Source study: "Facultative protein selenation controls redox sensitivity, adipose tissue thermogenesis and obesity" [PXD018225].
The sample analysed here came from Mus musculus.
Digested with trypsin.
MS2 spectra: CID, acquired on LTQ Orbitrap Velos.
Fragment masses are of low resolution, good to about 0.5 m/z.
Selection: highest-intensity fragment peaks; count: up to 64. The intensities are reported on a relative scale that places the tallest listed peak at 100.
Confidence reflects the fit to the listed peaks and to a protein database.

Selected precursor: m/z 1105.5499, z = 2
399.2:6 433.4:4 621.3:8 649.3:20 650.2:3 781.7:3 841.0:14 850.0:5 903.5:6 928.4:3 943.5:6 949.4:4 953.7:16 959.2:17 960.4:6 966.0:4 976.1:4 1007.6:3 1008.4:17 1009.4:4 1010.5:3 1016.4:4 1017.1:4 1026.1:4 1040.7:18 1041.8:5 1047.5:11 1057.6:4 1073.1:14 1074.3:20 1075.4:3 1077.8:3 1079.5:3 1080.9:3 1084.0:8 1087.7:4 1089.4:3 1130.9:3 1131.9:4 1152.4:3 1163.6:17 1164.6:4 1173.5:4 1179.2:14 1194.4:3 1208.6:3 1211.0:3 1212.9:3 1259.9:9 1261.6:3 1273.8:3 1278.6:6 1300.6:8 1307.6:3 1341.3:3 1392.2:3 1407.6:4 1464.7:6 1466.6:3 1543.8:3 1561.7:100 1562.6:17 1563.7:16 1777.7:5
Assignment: C(+125.05)GIIHPGEDFLC(+125.05)LEGK(+229.16)
Probability: 0.50
Also possible: C(+125.05)GILHPGEDFLC(+125.05)LEGK(+229.16) (0.50)
The I/L forms fit the peaks equally well.
Measured neutral mass: 2209.085 Da
Annotation, assuming the first: y(2) at 433.4; y(5) at 903.5; y(7) at 1163.6; y(8) at 1278.6; y(9) at 1407.6; y(10) at 1464.7; y(11) at 1561.7; y(12)++ at 850.0; b(3) at 399.2; b(5) at 649.3; b(9) at 1047.5; b(10) at 1194.4; b(11) at 1307.6; b(14) at 1777.7; y(8)-NH3 at 1261.6; y(11)-H2O at 1543.8; y(12)-H2O++ at 841.0; a(5) at 621.3; b(5) isotope at 650.2; y(7) isotope at 1164.6; y(11) isotope at 1562.6